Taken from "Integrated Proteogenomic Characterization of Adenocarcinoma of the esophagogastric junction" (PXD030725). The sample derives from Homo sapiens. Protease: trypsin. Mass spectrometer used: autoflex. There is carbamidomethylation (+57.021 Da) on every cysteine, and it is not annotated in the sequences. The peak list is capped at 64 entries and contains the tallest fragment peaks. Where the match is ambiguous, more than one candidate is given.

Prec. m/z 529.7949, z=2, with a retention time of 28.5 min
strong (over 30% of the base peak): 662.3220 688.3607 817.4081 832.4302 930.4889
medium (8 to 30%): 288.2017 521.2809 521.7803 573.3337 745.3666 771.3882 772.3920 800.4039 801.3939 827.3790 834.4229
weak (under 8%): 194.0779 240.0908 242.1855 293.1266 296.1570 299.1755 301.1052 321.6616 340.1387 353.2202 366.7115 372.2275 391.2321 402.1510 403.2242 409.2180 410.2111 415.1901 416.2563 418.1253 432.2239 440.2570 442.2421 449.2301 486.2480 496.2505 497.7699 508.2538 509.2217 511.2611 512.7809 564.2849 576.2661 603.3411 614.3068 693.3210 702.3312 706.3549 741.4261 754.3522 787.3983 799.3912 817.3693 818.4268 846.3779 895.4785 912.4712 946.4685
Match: KLEDLGDLR
ID confidence: 99%
Chemical formula: C45H79N13O16
Precursor error: -1.4 ppm
Protein: Protein Hook homolog 3 (HOOK3, Q86VS8)
Measured neutral mass: 1057.575 Da
Order not shown by the fragments: L5-G6, L8-R9
Marked peaks:
m/z 242.1855: b2
m/z 288.2017: y2
m/z 353.2202: b3-H2O
m/z 403.2242: y3
m/z 442.2421: y4-H2O
m/z 486.2480: b4
m/z 521.2809: parent-NH3++
m/z 521.7803: parent-NH3++ M+1
m/z 573.3337: y5
m/z 688.3607: y6
m/z 754.3522: b7-NH3
m/z 771.3882: b7
m/z 799.3912: y7-H2O
m/z 817.4081: y7
m/z 912.4712: y8-H2O
m/z 930.4889: y8